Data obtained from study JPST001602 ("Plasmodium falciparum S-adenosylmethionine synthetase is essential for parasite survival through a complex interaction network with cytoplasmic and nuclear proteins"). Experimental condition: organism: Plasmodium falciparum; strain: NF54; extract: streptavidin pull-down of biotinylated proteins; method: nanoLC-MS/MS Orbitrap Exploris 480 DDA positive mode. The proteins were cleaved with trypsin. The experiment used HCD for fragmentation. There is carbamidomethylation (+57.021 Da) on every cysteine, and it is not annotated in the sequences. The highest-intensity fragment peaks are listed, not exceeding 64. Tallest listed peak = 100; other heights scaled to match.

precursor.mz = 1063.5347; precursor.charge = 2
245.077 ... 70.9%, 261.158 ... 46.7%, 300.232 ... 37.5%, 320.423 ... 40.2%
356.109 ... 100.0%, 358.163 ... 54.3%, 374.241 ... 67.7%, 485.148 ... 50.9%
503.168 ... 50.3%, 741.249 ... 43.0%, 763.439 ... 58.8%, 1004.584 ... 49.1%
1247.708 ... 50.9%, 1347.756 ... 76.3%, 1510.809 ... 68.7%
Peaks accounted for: 245.077 int ED | 261.158 y2 | 356.109 b3-H2O | 358.163 int DEL | 374.241 y3 | 485.148 b4-H2O | 503.168 b4 | 763.439 y6 | 1004.584 y8 | 1347.756 y11 | 1510.809 y12
Ranked matches:
- EEDELYTELIQFEILNK [probable, 90%]
PTMs: none
Chemical formula: C96H148N20O34
Mass error: +3.8 ppm
Cleavages seen: 7 of 16
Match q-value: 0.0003
Order not fixed by the main ion series: E1-E4, T7-L9, I10-Q11, F12-I14, N16-K17